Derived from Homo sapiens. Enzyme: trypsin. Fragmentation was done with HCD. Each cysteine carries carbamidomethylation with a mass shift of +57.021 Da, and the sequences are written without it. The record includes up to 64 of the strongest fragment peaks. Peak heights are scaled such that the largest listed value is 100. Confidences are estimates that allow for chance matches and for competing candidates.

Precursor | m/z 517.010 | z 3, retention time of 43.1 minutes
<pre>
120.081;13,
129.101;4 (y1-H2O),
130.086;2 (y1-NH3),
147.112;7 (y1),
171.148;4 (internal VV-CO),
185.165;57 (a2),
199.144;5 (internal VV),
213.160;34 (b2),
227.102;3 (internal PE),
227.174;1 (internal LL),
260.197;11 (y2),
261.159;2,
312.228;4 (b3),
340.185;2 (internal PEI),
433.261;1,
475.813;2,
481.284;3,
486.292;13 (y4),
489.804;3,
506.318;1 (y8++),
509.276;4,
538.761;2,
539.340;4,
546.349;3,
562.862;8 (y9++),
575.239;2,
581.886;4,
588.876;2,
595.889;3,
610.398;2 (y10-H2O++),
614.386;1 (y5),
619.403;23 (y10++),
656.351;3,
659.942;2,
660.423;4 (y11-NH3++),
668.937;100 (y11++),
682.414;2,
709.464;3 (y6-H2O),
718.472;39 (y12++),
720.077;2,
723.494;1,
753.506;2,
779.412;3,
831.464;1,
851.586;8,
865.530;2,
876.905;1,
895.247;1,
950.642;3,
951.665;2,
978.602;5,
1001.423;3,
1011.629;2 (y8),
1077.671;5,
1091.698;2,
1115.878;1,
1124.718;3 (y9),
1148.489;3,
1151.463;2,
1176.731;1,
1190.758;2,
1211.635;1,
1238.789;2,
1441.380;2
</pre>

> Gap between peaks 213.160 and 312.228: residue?
The step is 99.068; valine (V) has residue mass 99.068 and matches it.

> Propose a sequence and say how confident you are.
IVVLLQRLKPEIK (firm)

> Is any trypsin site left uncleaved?
After R7; 1 in total.

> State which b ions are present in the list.
b2 and b3.

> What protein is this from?
Proteasome activator complex subunit 1 (PSME1, Q06323), residues 110 to 122.

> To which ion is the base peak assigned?
Peak m/z 668.937 -> y11++: the last 11 residues (VLLQRLKPEIK), charge 2+.